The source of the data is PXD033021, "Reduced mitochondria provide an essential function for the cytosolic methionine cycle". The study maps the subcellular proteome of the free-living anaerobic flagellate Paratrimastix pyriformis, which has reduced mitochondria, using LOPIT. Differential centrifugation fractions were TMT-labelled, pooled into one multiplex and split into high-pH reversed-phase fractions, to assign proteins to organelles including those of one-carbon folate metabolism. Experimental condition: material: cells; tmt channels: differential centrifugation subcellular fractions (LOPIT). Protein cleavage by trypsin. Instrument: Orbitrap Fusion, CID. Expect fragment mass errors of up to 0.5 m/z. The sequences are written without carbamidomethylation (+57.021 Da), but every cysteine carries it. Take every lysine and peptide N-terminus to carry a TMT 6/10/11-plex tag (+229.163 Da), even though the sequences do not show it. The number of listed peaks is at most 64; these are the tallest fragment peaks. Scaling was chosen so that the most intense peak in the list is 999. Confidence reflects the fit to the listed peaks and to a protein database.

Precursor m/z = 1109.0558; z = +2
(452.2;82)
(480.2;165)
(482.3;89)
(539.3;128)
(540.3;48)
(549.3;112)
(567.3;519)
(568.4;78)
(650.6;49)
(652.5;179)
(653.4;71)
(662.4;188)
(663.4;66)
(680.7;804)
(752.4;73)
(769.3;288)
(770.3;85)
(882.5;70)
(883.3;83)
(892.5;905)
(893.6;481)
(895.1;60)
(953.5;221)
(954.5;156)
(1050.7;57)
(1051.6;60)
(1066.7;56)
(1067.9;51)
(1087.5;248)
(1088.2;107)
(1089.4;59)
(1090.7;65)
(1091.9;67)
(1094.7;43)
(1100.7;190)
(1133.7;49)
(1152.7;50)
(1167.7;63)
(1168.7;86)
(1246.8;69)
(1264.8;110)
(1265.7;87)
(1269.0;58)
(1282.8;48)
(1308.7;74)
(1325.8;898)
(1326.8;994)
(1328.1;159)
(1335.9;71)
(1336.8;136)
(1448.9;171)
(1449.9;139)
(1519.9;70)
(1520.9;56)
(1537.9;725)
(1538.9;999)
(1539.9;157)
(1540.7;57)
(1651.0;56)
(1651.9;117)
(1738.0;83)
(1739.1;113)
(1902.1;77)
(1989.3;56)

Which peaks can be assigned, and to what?
482.3,y3
769.3,y6
882.5,y7
953.5,y8
1066.7,y9
1167.7,y10
1325.8,y12
1537.9,y14
1651.0,y15
1738.0,y16
480.2,b2
567.3,b3
680.7,b4
892.5,b6
1050.7,b8
1264.8,b10
1335.9,b11
1448.9,b12
752.4,y6-NH3
1308.7,y12-NH3
1519.9,y14-H2O
549.3,b3-H2O
662.4,b4-H2O
1133.7,b9-H2O
1246.8,b10-H2O
452.2,a2
539.3,a3
652.5,a4
568.4,b3 isotope
770.3,y6 isotope
893.6,b6 isotope
954.5,y8 isotope
1265.7,b10 isotope
1449.9,b12 isotope

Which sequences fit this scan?
SYSLPDGTTIAIGTECFR
Probability correct: 99%

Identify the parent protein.
Actin (PAPYR_2869, A0ABQ8UP96), residues 223 to 240.

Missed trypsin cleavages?
No site was missed.